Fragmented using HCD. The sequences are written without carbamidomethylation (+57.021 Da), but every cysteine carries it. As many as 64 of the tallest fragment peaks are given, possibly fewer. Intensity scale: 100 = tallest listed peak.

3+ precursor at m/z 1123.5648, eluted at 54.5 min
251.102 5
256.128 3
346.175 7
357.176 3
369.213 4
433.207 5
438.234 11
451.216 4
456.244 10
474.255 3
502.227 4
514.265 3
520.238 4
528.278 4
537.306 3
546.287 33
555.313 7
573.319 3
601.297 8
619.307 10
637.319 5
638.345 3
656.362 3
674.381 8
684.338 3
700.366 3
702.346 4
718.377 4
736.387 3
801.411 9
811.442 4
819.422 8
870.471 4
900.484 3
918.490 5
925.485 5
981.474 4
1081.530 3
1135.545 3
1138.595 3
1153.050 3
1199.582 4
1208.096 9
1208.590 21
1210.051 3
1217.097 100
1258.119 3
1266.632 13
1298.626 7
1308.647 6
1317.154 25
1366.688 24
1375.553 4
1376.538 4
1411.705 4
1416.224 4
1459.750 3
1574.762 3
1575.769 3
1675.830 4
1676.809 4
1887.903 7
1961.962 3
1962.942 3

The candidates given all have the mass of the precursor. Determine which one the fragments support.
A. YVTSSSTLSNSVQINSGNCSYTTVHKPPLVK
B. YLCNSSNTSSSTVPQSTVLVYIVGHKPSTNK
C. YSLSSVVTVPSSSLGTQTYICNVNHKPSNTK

YSLSSVVTVPSSSLGTQTYICNVNHKPSNTK (C).

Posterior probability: 99%
Peak assignments: 251.10 [b2+]; 346.18 [b3-H2O+]; 433.21 [b4-H2O+]; 451.22 [b4+]; 520.24 [b5-H2O+]; 528.28 [y5-H2O+]; 546.29 [y5+]; 619.31 [b6-H2O+]; 637.32 [b6+]; 656.36 [y6-H2O+]; 674.38 [y6+]; 718.38 [b7-H2O+]; 736.39 [b7+]; 811.44 [y7+]; 819.42 [b8-H2O+]; 918.49 [b9-H2O+]; 925.49 [y8+]; 981.47 [y17++]; 1081.53 [y19++]; 1138.60 [y10+]; 1208.10 [y22-H2O++]; 1208.59 [y22-NH3++]; 1217.10 [y22++]; 1258.12 [y23-NH3++]; 1266.63 [y23++]; 1298.63 [y11+]; 1308.65 [y24-NH3++]; 1317.15 [y24++]; 1366.69 [y25++]; 1411.71 [y12+]; 1416.22 [y26++]; 1459.75 [y27++]; 1574.76 [y13+]; 1575.77 [y13+ M+1]; 1675.83 [y14+]; 1887.90 [y16-NH3+]; 1961.96 [y17+]